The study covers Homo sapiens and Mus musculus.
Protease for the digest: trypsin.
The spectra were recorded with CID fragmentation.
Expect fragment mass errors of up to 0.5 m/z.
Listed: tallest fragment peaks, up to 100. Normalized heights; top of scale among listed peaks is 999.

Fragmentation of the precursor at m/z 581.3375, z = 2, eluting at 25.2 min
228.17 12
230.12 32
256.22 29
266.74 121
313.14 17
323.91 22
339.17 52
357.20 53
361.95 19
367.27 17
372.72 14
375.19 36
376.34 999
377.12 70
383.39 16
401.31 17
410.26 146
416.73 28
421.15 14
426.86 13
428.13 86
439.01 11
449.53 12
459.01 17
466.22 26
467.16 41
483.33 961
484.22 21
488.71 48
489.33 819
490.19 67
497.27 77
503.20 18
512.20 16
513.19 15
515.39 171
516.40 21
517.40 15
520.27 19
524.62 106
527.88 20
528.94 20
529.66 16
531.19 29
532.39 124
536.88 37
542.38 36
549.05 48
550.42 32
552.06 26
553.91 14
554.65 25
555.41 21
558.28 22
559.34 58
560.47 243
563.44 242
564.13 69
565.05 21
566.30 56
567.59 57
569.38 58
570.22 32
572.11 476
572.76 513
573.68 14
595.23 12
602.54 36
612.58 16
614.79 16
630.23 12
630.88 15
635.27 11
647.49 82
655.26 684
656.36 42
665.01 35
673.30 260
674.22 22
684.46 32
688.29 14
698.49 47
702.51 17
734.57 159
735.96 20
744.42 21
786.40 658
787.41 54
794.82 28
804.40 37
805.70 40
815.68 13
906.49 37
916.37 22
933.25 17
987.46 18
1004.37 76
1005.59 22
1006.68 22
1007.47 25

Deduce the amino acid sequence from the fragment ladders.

Converting the precursor at m/z 581.3375 (2+) to neutral mass gives 1160.660 Da.

y ions: C-terminus first, starting mass water plus a proton (19.018):
y1 376.34: +357.32 = K(+229.16)
y2 489.33: +112.99 = L/I
y3 560.47: +71.14 = A
y4 647.49: +87.02 = S
y5 734.57: +87.08 = S
y6 805.70: +71.13 = A
y7 906.49: +100.79 = T
Between the last y ion and the whole peptide (MH+): 255.18 = maybe R + V; order not shown

b-ion series, N-terminus onward, starting at 1.007 (a proton):
b ion 256.22: +255.21 = maybe R + V; order not shown
b ion 357.20: +100.98 = T
b ion 428.13: +70.93 = A
b ion 515.39: +87.26 = S
b ion 673.30: +157.91 = maybe A + S, or G + T; order not shown
b ion 786.40: +113.10 = L/I
From the last b ion to the whole peptide (MH+ - H2O): 357.26 = K(+229.16)

Sequence with mass gaps: <gap 255.21>TASSALK(+229.16). L is written for L/I.

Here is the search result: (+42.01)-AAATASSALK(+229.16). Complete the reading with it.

(+42.01)-AAA weighs 255.122, for the gap of 255.21.
Total: 1160.660 Da calculated, 1160.660 Da from the precursor.

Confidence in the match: almost certain
Explained peaks: 256.22 (b3) | 339.17 (b4-18) | 357.20 (b4) | 376.34 (y1) | 410.26 (b5-18) | 428.13 (b5) | 489.33 (y2) | 490.19 (y2+i) | 497.27 (b6-18) | 515.39 (b6) | 516.40 (b6+i) | 560.47 (y3) | 572.76 (precursor-18^2) | 647.49 (y4) | 655.26 (b8-18) | 656.36 (b8-18+i) | 673.30 (b8) | 674.22 (b8+i) | 734.57 (y5) | 786.40 (b9) | 805.70 (y6) | 906.49 (y7)